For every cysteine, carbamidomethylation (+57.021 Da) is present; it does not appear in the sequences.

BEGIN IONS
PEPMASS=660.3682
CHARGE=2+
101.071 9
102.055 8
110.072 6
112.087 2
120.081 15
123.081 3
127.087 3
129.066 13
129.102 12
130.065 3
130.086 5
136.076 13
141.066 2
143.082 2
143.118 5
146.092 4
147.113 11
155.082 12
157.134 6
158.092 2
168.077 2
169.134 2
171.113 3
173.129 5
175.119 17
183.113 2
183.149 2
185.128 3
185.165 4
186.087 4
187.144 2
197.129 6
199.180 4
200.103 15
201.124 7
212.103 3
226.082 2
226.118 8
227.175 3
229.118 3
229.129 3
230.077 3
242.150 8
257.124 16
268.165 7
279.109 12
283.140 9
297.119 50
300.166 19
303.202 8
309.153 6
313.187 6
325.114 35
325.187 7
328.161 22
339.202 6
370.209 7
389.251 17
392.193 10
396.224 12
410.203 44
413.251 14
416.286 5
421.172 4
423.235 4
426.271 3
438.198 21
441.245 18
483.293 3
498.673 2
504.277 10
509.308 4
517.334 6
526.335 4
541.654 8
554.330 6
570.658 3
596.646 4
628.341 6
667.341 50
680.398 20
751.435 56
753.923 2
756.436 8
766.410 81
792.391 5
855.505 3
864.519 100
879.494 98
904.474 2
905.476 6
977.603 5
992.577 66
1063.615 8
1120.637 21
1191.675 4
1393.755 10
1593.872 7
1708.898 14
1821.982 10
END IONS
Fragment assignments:
- y1+, 175.12
- y3+, 389.25
- y4+, 504.28
- y5+, 667.34
- y6+, 766.41
- y7+, 879.49
- y8+, 992.58
- y9+, 1063.62
- y10+, 1120.64
- y11+, 1191.68
- b2+, 129.07
- b3+, 200.10
- b4+, 257.12
- b5+, 328.16
- b6+, 441.25
- b7+, 554.33
- y1-NH3+, 158.09
- b6-H2O+, 423.24
- a2+, 101.07
- a4+, 229.13
- a5+, 300.17
- a6+, 413.25
- a7+, 526.34
- GAL internal, 242.15
- AGAL internal, 313.19
- Imm-R-NH3, 112.09
- Imm-Y, 136.08
Interpretation: GAAGALLVYDITR - 0.99
Elemental formula: C59H98N16O18
Share of listed intensity explained: 44%
Backbone bonds with an ion: 10 of 12
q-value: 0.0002

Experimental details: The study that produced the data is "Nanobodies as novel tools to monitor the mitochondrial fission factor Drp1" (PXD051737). The sample was obtained from Homo sapiens. Sample details: strain: HEK293; material: cell lysate pull-down (bound fraction); extract: nanotrap immunoprecipitation. The sample was digested using trypsin. Instrument of acquisition: Q Exactive HF. The peak lists were processed by MaxQuant, which moves fragments of known charge to their 1+ m/z.